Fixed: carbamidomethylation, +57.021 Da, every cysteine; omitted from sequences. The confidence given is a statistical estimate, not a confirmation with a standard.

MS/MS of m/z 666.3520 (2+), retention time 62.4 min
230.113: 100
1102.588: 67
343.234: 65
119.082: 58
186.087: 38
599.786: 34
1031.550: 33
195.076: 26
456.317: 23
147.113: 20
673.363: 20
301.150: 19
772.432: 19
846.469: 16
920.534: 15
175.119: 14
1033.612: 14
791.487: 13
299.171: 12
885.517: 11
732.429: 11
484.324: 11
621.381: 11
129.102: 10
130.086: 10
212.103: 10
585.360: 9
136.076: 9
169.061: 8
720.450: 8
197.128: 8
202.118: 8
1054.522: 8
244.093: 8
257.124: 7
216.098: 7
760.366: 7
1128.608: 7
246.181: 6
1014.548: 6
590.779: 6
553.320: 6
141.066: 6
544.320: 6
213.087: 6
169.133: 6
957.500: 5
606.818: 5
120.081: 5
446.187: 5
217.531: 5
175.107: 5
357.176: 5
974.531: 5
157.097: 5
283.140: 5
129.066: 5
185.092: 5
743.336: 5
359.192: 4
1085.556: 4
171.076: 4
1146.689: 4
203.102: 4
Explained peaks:
147.113	y(1) +K
246.181	y(2) +V
343.234	y(3) +P
456.317	y(4) +L
585.360	y(5) +E
732.429	y(6) +F
846.469	y(7) +N
974.531	y(8) +Q
1031.550	y(9) +G
1102.588	y(10) +A
230.113	b(2) +TQ
301.150	b(3) +A
129.102	y(1)-H2O
130.086	y(1)-NH3
957.500	y(8)-NH3
1085.556	y(10)-NH3
606.818	y(11)-H2O++
212.103	b(2)-H2O
213.087	b(2)-NH3
283.140	b(3)-H2O
202.118	a(2)
129.066	internal AG
169.133	internal PV-CO
197.128	internal PV
257.124	internal QAG
120.081	imm F
Candidate peptides:
1. TQAGQNFELPVK | 0.99
Modified residues: none; Theoretical neutral mass: 1330.6881 Da; Mass error: +1.0 ppm; Intensity explained: 52%
Apparently also in the isolation window: GQILEAVHPVIR (2+), giving y(1) 175.119, b(2) 186.087, b(3) 299.171, y(4) 484.324, y(5) 621.381, y(6) 720.450, y(7) 791.487, y(8) 920.534, y(9) 1033.612

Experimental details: Sample source (organism): Phaffia rhodozyma. Recorded for this sample: strain: CBS 6938; genotype: wild type; material: cells; time: 12 h culture; extract: K-ε-GG ubiquitin remnant peptide enrichment. enzyme=trypsin. Acquired on Q Exactive HF-X with HCD.